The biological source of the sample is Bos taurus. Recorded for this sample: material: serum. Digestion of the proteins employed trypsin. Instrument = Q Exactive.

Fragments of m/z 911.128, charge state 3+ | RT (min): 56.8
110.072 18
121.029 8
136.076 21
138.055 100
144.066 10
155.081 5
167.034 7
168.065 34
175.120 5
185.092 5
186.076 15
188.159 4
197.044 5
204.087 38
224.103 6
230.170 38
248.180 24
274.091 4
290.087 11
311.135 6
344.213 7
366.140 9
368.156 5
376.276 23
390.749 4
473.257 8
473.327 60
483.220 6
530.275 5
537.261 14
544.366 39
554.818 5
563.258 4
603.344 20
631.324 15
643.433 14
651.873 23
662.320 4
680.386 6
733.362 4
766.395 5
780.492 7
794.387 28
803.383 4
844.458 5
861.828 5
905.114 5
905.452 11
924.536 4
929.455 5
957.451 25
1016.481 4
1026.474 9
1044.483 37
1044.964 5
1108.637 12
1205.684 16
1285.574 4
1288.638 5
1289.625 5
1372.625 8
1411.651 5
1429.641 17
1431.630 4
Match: [TMT6plex]-NEGTYYSPSGSGPPPSGSHVAPK[TMT6plex] (confident)
Modifications: a TMT 6/10/11-plex tag on the N-terminus and a TMT 6/10/11-plex tag on K23
Calculated mass: 2730.3655 Da
Bond coverage: 17 of 22
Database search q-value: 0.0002
Species: Bos taurus
Order not fixed by the main ion series: P8-S11, P15-S16, G17-S18
Assignments: 110.07 (Imm-H); 136.08 (Imm-Y); 155.08 (internal GP); 185.09 (internal SP); 230.17 (intact tag); 344.21 (b1); 376.28 (y1); 390.75 (y5^2+); 473.26 (b2); 473.33 (y2); 483.22 (internal PSGSGP); 530.28 (b3); 544.37 (y3); 554.82 (y9^2+); 563.26 (internal PPSGSH); 603.34 (y10^2+); 631.32 (b4); 643.43 (y4); 651.87 (y11^2+); 680.39 (y12^2+); 766.40 (a5); 780.49 (y5); 794.39 (b5); 844.46 (y16^2+); 905.45 (precursor-17^3+); 924.54 (y7); 929.46 (a6); 957.45 (b6); 1016.48 (a7); 1026.47 (b7-18); 1044.48 (b7); 1108.64 (y9); 1205.68 (y10); 1372.63 (b11); 1429.64 (b12)